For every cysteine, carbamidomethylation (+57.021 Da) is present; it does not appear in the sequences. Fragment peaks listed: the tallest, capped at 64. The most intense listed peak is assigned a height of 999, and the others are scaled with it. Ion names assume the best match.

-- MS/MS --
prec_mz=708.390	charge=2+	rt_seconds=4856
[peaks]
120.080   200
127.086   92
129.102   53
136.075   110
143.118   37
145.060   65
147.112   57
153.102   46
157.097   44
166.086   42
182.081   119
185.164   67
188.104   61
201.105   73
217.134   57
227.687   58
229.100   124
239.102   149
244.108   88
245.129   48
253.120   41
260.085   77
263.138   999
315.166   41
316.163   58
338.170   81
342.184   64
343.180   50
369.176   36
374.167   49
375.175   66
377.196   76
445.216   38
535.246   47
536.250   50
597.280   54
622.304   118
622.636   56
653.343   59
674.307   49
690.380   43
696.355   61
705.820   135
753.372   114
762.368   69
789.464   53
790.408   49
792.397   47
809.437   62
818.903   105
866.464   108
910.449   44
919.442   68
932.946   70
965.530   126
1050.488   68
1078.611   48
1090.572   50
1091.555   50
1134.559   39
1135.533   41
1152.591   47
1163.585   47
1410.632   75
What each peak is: 136.075 -> imm Y, 182.081 -> y1, 185.164 -> a2, 239.102 -> y2, 338.170 -> y3, 809.437 -> b8, 965.530 -> b10, 1078.611 -> b11
Peptide candidates: {"VLPVGDEVVGIVGY": 0.90}
Mods: none; Chemical formula: C66H106N14O20; Matched intensity: 14%; Bond coverage: 5 of 13; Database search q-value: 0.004; Source protein: 5'-nucleotidase (NT5E, P21589); Location: 163-176; Species: Homo sapiens; Precursor neutral mass: 1414.765 Da

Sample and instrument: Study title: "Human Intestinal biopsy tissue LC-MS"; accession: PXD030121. The origin of the sample is Homo sapiens. Sample details: material: colon biopsy tissue; clinical group: severe ulcerative colitis; treatment: none (no infliximab history). Digested with trypsin. How were the spectra acquired? On Orbitrap Exploris 480, using HCD.